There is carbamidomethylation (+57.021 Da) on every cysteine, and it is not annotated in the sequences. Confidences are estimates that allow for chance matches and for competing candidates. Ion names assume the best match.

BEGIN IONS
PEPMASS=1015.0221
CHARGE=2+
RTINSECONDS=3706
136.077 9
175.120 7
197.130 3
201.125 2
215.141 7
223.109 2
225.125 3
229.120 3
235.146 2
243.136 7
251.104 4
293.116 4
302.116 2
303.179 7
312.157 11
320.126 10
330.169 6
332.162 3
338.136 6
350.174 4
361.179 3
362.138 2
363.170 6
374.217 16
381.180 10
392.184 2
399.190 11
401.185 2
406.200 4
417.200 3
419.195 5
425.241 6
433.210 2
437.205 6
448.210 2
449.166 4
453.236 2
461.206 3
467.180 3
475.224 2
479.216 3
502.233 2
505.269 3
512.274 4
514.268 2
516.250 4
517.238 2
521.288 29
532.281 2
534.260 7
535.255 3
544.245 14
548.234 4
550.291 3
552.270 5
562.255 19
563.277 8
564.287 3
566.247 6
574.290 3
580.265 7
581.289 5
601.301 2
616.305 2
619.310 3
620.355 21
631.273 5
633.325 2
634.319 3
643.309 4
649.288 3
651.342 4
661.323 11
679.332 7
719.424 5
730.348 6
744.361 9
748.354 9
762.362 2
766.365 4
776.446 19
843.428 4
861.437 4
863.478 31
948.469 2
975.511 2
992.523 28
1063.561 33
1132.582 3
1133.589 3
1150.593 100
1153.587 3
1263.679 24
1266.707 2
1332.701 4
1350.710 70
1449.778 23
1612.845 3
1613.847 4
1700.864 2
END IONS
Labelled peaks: 136.077 = imm(Y), 175.120 = y1, 201.125 = internal-LS, 215.141 = a2, 223.109 = internal-SY-CO, 225.125 = b2-H2O, 243.136 = b2, 251.104 = internal-SY, 303.179 = y2, 312.157 = b3-H2O, 320.126 = internal-SSY-H2O, 330.169 = b3, 332.162 = internal-SYV-H2O, 338.136 = internal-SSY, 350.174 = internal-SYV, 374.217 = y3, 399.190 = b4-H2O, 417.200 = b4, 437.205 = internal-SSYV, 521.288 = y4, 532.281 = y10²⁺, 552.270 = a5, 562.255 = b5-H2O, 580.265 = b5, 620.355 = y5, 651.342 = a6, 661.323 = b6-H2O, 679.332 = b6, 719.424 = y6, 748.354 = b7-H2O, 766.365 = b7, 776.446 = y7, 861.437 = b8-H2O, 863.478 = y8, 948.469 = b9-H2O, 992.523 = y9, 1063.561 = y10, 1132.582 = y11-H2O, 1133.589 = y11-H2O iso1, 1150.593 = y11, 1263.679 = y12, 1332.701 = y13-H2O, 1350.710 = y13, 1449.778 = y14, 1612.845 = y15, 1613.847 = y15 iso1
What it could be:
1) ELSSYVSISAESGVVFAQR (99%)
Chemical formula: C89H141N23O31
Bond coverage: 17 of 18
Protein: Protocadherin gamma-B4 (PCDHGB4, Q9UN71)
Organism: Homo sapiens

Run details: Sample source (organism): Homo sapiens. The digesting enzyme was trypsin. Tandem mass spectra were obtained by HCD.